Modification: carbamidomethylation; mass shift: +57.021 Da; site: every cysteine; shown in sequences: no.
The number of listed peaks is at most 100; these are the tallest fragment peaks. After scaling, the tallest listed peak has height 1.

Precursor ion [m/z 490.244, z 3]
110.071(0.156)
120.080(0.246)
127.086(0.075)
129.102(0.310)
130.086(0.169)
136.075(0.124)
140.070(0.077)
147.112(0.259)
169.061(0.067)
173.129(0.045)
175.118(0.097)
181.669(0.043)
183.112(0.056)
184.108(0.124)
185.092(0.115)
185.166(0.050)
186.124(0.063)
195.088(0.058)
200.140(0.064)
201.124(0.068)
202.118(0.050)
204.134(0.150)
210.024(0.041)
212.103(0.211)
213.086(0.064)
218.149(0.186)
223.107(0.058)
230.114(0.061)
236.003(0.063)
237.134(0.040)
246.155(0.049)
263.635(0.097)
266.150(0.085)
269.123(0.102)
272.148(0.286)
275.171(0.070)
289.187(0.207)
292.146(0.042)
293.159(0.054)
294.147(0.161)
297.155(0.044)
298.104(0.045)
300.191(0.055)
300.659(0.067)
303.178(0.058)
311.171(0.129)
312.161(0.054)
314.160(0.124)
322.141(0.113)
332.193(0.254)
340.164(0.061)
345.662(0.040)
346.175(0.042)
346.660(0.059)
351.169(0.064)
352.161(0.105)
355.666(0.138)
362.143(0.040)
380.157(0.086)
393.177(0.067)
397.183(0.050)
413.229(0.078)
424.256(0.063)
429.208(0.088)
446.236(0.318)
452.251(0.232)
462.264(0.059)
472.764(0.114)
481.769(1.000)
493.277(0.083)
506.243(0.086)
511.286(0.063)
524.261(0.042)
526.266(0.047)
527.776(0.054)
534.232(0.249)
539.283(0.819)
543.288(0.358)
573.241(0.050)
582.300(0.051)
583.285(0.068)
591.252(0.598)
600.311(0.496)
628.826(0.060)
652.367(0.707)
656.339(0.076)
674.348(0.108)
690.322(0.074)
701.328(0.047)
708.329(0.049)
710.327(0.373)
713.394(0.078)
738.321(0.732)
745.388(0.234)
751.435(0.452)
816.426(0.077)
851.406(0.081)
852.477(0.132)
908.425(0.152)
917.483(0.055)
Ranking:
  EGEVHGFLGPNGAGK | 0.99
Modifications: none
Backbone bonds with an ion: 10 of 14
Order not shown by the fragments: E1-V4, G6-F7
What each peak is: 110.071 is Imm-H, 120.080 is Imm-F, 129.102 is y1-H2O, 130.086 is y1-NH3, 147.112 is y1, 169.061 is b2-H2O, 186.124 is y2-H2O, 204.134 is y2, 263.635 is y6-NH3(2+), 269.123 is internal GPN, 272.148 is y6(2+), 275.171 is y3, 292.146 is y7-NH3(2+), 298.104 is b3-H2O, 300.659 is y7(2+), 332.193 is y4, 340.164 is internal PNGA, 397.183 is internal PNGAG, 429.208 is y5-NH3, 446.236 is y5, 526.266 is y6-NH3, 527.776 is y11(2+), 534.232 is b5-H2O, 543.288 is y6, 583.285 is y7-NH3, 591.252 is b6-H2O, 600.311 is y7, 713.394 is y8, 738.321 is b7-H2O, 851.406 is b8-H2O, 908.425 is b9-H2O, 917.483 is y10
Probably mixed in: QTVLSYAAK/2 at m/z 490.77, with 218.149 is y2, 230.114 is b2, 289.187 is y3, 452.251 is y4, 539.283 is y5, 652.367 is y6, 751.435 is y7, 852.477 is y8

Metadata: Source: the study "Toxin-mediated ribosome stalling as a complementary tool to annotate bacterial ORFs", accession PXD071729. The sample under study is from Mycobacterium tuberculosis H37Rv. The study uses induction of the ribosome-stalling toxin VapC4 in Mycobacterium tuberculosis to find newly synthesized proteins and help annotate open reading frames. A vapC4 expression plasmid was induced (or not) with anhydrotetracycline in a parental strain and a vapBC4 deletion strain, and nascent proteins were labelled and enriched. Proteolysis: trypsin. MS instrument: Orbitrap Eclipse.